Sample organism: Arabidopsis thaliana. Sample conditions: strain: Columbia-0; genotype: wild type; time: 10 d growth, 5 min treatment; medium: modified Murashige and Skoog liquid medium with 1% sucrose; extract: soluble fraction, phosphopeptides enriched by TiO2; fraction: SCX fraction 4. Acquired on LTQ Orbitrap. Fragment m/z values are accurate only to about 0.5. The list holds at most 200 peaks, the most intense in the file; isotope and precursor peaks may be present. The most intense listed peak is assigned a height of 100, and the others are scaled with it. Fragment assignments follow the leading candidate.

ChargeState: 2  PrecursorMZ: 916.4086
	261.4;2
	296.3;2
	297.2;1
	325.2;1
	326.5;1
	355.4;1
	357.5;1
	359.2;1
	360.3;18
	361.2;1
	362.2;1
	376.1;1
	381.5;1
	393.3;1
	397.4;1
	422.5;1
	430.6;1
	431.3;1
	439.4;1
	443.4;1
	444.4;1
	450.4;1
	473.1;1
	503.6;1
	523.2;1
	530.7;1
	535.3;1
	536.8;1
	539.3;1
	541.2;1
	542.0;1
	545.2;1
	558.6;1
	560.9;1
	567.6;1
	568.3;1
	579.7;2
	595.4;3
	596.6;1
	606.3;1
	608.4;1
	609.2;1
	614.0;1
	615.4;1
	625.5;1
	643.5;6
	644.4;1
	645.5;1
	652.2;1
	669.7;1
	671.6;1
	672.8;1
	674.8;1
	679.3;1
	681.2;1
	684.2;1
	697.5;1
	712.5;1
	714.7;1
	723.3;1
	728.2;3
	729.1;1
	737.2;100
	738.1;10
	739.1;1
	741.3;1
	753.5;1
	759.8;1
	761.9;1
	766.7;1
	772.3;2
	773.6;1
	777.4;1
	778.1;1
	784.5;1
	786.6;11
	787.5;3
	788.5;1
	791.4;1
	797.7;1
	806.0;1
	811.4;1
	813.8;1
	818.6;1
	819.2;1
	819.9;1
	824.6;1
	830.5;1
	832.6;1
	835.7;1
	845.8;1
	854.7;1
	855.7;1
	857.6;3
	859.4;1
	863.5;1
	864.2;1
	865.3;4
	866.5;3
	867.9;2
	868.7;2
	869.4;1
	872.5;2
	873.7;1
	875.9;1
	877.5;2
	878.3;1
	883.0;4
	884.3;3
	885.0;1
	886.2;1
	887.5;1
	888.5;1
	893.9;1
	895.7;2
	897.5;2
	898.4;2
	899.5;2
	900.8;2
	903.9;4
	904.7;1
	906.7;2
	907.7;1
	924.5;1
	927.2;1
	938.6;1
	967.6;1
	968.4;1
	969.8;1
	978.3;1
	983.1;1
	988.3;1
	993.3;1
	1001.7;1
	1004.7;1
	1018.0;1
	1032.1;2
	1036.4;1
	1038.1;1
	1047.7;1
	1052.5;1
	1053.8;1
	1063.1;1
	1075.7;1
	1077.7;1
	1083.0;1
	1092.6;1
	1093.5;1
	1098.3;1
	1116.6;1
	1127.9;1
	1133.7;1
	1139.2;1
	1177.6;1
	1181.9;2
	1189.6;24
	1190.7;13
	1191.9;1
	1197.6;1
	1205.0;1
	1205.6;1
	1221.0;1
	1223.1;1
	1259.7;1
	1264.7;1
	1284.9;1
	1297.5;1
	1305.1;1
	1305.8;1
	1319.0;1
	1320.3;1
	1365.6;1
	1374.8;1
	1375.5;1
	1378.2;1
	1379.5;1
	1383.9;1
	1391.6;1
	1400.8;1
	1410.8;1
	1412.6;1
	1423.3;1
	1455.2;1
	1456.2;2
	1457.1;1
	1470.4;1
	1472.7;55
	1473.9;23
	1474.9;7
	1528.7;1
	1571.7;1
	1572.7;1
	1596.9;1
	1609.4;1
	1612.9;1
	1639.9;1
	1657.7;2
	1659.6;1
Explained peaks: 261.4 is b2; 360.3 is b3; 361.2 is b3 isotope; 595.4 is y9 2+; 643.5 is b6; 644.4 is b6 isotope; 737.2 is y12 2+; 786.6 is y13 2+; 865.3 is y6; 1189.6 is y9; 1190.7 is y9 isotope; 1472.7 is y12
Peptide: M[+15.9949]LVPGEPNIS[+79.9663]YIC[+57.0215]SR
Confidence: likely
Not ruled out: M[+15.9949]LVPGEPNISYIC[+57.0215]S[+79.9663]R, long shot; M[+15.9949]LVPGEPNISY[+79.9663]IC[+57.0215]SR, long shot
Taxon: Arabidopsis thaliana | Neutral mass: 1830.803 Da